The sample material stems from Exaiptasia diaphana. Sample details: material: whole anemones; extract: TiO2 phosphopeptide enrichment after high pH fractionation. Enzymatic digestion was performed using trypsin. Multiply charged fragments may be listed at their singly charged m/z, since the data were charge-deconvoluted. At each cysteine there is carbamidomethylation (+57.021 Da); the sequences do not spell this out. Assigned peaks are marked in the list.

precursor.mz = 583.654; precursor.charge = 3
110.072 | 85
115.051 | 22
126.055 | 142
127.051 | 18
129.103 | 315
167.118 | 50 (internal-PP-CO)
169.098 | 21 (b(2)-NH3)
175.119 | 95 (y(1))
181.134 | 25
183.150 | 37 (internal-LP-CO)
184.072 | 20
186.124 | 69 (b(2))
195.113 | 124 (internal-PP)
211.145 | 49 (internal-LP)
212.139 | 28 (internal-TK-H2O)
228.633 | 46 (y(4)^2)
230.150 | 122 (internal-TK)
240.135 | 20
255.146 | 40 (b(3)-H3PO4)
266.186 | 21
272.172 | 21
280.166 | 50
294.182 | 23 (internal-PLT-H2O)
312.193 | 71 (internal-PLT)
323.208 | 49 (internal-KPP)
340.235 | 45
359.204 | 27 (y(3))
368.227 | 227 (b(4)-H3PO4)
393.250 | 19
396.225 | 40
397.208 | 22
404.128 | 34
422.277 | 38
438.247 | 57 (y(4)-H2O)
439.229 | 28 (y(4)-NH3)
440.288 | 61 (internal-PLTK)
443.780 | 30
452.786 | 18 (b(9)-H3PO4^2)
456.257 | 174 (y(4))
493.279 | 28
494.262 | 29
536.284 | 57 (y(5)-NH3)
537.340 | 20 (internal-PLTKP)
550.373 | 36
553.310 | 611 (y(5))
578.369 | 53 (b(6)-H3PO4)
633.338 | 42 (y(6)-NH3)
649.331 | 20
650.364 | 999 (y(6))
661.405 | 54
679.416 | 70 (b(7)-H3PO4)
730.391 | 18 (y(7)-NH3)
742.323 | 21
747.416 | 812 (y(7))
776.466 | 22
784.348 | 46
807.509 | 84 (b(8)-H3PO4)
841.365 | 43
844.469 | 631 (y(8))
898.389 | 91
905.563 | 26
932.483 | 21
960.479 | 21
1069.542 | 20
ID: KGS[Phospho]LPLTKPPPPPPSR (fairly high, 95%)
PTMs: phosphorylation on S3
Explained intensity: 77%
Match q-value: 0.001